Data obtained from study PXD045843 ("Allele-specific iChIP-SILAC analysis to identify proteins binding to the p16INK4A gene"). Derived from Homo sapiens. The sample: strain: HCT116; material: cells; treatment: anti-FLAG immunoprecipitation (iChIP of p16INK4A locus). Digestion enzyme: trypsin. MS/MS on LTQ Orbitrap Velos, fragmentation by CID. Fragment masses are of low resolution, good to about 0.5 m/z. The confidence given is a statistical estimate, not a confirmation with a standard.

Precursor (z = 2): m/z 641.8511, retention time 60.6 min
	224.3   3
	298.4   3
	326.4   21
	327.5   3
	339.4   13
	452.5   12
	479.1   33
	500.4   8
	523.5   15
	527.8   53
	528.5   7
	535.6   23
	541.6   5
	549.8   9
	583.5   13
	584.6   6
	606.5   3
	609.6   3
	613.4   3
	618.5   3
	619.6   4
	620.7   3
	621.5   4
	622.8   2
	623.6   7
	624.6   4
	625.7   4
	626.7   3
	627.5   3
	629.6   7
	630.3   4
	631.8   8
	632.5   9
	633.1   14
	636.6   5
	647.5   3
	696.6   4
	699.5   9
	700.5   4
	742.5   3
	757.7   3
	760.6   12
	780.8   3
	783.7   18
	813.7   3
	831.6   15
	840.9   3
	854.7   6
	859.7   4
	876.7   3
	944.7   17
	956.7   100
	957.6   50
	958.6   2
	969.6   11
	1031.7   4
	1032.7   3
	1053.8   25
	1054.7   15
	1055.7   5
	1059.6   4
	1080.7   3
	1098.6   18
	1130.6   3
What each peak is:
y(7)	783.7
y(10)	1098.6
b(9)	944.7
b(8)	831.6
y(5)	523.5
precursor-H2O++	633.1
y(3)	339.4
y(4)	452.5
b(7)	760.6
y(9)	969.6
y(10)++	549.8
b(5)	500.4
b(6)-H2O	629.6
y(8)	854.7
y(6)	636.6
a(10)	1031.7
b(10)	1059.6
b(6)	647.5
y(10)-H2O	1080.7
b(8)-H2O	813.7
y(6)-H2O	618.5
y(11)++	606.5
b(11)	1130.6
b(7)-H2O	742.5
y(2)	224.3
Assignment: ALEDAFLAIDAK[+6.0201]
Est. probability: 0.99
Other candidates: none in contention
Mods: a heavy SILAC label on K12
Calculated mass: 1281.6912 Da
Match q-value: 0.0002
Organism: Homo sapiens
Measured neutral mass: 1281.688 Da